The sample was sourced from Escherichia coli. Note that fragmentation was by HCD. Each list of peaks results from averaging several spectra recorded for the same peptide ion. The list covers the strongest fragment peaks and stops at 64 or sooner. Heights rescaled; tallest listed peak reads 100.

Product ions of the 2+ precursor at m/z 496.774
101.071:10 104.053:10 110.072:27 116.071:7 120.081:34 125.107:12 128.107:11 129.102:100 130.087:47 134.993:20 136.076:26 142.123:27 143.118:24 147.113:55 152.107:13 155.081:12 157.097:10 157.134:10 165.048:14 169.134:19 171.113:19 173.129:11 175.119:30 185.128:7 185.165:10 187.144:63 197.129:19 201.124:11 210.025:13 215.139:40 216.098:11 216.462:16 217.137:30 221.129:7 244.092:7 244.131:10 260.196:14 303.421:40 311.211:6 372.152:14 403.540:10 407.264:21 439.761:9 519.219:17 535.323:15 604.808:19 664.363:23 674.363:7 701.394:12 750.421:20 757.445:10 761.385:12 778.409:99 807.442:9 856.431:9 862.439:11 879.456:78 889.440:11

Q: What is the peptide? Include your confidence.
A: {"LTNEQFLK": "99%"}

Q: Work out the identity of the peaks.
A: [(101.07, "immonium Q"), (120.08, "immonium F"), (129.10, "y(1)-H2O"), (130.09, "y(1)-NH3"), (147.11, "y(1)"), (187.14, "a(2)"), (197.13, "b(2)-H2O"), (215.14, "b(2)"), (216.10, "int. TN"), (244.09, "int. NE"), (260.20, "y(2)"), (372.15, "int. NEQ"), (407.26, "y(3)"), (519.22, "int. NEQF"), (535.32, "y(4)"), (664.36, "y(5)"), (761.39, "y(6)-NH3"), (778.41, "y(6)"), (879.46, "y(7)")]

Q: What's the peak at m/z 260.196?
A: The ion y(2) gives the peak at m/z 260.196; it corresponds to the last 2 residues (LK), charge 1+.